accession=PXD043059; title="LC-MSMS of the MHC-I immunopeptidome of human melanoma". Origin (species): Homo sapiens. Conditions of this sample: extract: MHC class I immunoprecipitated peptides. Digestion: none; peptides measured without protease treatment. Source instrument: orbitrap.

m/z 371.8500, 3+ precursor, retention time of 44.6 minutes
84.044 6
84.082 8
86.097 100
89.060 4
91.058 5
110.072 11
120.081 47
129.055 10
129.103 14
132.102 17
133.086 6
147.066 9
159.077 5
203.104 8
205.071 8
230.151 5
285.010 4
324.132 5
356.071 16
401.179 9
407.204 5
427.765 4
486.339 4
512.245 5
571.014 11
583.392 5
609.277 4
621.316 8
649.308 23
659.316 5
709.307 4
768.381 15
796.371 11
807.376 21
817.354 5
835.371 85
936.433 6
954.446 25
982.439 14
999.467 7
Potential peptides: {"GEHERPEFI": "confident"}
Molecular formula: C49H72N14O16 | Mass error: +2.8 ppm | Matched intensity: 62% | Bonds covered: 4 of 8 | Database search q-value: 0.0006 | Protein: Cytochrome c oxidase subunit 6A1, mitochondrial (COX6A1, P12074) | Measured neutral mass: 1112.528 Da | Stretches of unproven order: G1-H3, E4-R5, P6-E7
Ion assignments:
132.102: y1
324.132: b3
609.277: b5
835.371: b7
982.439: b8
817.354: b7-18
159.077: a2
807.376: a7
954.446: a8
512.245: int(ERPE)
84.044: Imm-E-18
86.097: Imm-L/I
110.072: Imm-H
120.081: Imm-F